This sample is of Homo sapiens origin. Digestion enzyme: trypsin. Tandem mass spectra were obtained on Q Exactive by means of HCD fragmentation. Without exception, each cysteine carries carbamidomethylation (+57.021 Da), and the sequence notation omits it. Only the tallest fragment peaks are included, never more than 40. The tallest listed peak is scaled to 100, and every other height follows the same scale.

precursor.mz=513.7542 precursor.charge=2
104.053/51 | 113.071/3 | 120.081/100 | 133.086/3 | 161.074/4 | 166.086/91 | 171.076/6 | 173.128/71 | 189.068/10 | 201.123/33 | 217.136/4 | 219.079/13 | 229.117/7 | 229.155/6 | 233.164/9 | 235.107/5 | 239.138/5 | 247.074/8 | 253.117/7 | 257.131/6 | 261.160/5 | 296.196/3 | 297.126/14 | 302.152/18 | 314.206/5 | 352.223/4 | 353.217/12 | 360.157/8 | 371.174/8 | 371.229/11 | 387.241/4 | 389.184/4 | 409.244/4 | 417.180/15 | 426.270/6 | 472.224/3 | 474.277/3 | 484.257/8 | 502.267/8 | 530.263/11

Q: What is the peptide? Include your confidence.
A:
  SIIGMIDMF | confident

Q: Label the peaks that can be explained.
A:
120.081 imm. F
166.086 y1
173.128 a2
104.053 imm. M
201.123 b2
302.152 int. IGM
417.180 int. GMID
297.126 y2
219.079 int. DM-CO
353.217 b4-H2O
371.229 b4
189.068 int. GM
502.267 b5
247.074 int. DM
484.257 b5-H2O
360.157 int. MID
229.117 int. ID
314.206 b3
161.074 int. GM-CO
474.277 a5
296.196 b3-H2O

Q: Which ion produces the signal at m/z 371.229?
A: The signal at m/z 371.229 is annotated b4: the first 4 residues (SIIG), charge 1+.